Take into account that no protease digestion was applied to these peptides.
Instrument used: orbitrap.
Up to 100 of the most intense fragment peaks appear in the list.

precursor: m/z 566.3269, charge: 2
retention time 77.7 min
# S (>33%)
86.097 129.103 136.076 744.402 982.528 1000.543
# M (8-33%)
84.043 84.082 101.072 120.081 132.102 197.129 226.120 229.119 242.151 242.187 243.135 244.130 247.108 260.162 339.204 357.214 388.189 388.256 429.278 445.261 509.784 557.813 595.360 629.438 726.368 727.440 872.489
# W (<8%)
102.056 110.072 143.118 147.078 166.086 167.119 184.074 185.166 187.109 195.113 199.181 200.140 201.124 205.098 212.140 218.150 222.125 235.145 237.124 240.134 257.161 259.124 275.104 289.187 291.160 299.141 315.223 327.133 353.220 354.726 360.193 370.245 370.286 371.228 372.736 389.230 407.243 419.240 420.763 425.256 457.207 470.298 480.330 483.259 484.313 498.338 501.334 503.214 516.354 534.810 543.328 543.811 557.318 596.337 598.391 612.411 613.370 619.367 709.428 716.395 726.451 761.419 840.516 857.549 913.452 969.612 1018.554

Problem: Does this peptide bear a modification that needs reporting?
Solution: Yes. Mods: cyclisation to pyroglutamate on the N-terminus.

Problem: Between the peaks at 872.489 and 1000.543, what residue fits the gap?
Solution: A residue mass of 128.059, that of glutamine (Q), matches the observed gap of 128.054.

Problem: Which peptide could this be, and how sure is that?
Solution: (-17.03)-QYLDKLKQL (0.99)

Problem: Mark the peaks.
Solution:
84.043	a1
84.082	immonium K-NH3
86.097	immonium L/I
101.072	immonium Q
132.102	y1
136.076	immonium Y
201.124	internal LD-CO
229.119	internal LD
242.151	y2-H2O
242.187	internal KL
243.135	y2-NH3
244.130	internal DK
247.108	a2
257.161	internal KQ
260.162	y2
275.104	b2
315.223	y5^2
357.214	internal LDK
360.193	a3
370.245	y3-H2O
371.228	y3-NH3
372.736	y6^2
388.189	b3
388.256	y3
420.763	y7-NH3^2
429.278	y7^2
470.298	internal LDKL
484.313	y4-NH3
498.338	internal KLKQ
503.214	b4
557.318	precursor-H2O^2
557.813	precursor-NH3^2
612.411	y5-NH3
629.438	y5
716.395	a6
726.451	y6-H2O
727.440	y6-NH3
744.402	b6
840.516	y7-NH3
857.549	y7
872.489	b7
1000.543	b8

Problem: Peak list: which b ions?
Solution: b2, b3, b4, b6, b7 and b8.

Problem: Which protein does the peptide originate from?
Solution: Mediator of RNA polymerase II transcription subunit 15 (MED15, Q96RN5), residues 531 to 539.